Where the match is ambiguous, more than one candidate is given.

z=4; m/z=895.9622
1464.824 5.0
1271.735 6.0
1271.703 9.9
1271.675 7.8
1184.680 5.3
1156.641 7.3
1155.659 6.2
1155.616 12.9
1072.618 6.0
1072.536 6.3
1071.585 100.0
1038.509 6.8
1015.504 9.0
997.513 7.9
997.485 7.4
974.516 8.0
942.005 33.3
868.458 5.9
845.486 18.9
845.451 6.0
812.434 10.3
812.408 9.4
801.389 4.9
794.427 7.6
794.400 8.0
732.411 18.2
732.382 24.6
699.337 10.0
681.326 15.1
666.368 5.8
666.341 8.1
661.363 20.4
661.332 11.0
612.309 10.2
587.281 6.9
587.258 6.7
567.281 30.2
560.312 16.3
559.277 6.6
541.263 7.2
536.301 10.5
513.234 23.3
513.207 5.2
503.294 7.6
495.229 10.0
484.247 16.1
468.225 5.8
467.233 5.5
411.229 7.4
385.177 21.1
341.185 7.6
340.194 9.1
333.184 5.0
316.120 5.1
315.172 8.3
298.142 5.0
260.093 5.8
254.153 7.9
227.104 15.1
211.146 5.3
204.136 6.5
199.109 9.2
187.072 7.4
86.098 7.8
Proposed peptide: GEETGIDVTLPTGEVTVPGVSGDVSLPEIATGGLEGK
Confidence in the match: 90%
Modifications: none | Mass error: +4.3 ppm | Matched intensity: 56% | Bond coverage: 16 of 36 | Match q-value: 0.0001 | Protein's organism: Homo sapiens | Measured neutral mass: 3579.820 Da
Identified fragments:
1464.824 5.0 "none"
1271.735 6.0 "none"
1271.703 9.9 "none"
1271.675 7.8 "y13"
1184.680 5.3 "y12"
1156.641 7.3 "none"
1155.659 6.2 "none"
1155.616 12.9 "none"
1072.618 6.0 "none"
1072.536 6.3 "none"
1071.585 100.0 "y11"
1038.509 6.8 "none"
1015.504 9.0 "b10"
997.513 7.9 "none"
997.485 7.4 "b10-H2O"
974.516 8.0 "y10"
942.005 33.3 "y20²⁺"
868.458 5.9 "none"
845.486 18.9 "y9"
845.451 6.0 "none"
812.434 10.3 "none"
812.408 9.4 "none"
801.389 4.9 "none"
794.427 7.6 "none"
794.400 8.0 "none"
732.411 18.2 "none"
732.382 24.6 "y8"
699.337 10.0 "none"
681.326 15.1 "none"
666.368 5.8 "none"
666.341 8.1 "none"
661.363 20.4 "y7"
661.332 11.0 "none"
612.309 10.2 "none"
587.281 6.9 "none"
587.258 6.7 "b6"
567.281 30.2 "none"
560.312 16.3 "y6"
559.277 6.6 "a6"
541.263 7.2 "none"
536.301 10.5 "y11²⁺"
513.234 23.3 "PGVSGD internal"
513.207 5.2 "none"
503.294 7.6 "y5"
495.229 10.0 "none"
484.247 16.1 "PTGEV internal"
468.225 5.8 "none"
467.233 5.5 "none"
411.229 7.4 "PEIA internal"
385.177 21.1 "PTGE internal"
341.185 7.6 "PGVS internal"
340.194 9.1 "none"
333.184 5.0 "y3"
316.120 5.1 "b3"
315.172 8.3 "y3-H2O"
298.142 5.0 "none"
260.093 5.8 "none"
254.153 7.9 "VPG internal"
227.104 15.1 "none"
211.146 5.3 "none"
204.136 6.5 "y2"
199.109 9.2 "none"
187.072 7.4 "b2"
86.098 7.8 "immonium L/I"

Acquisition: Sample origin: Homo sapiens. Digestion of the proteins employed trypsin. Source instrument: TripleTOF 5600.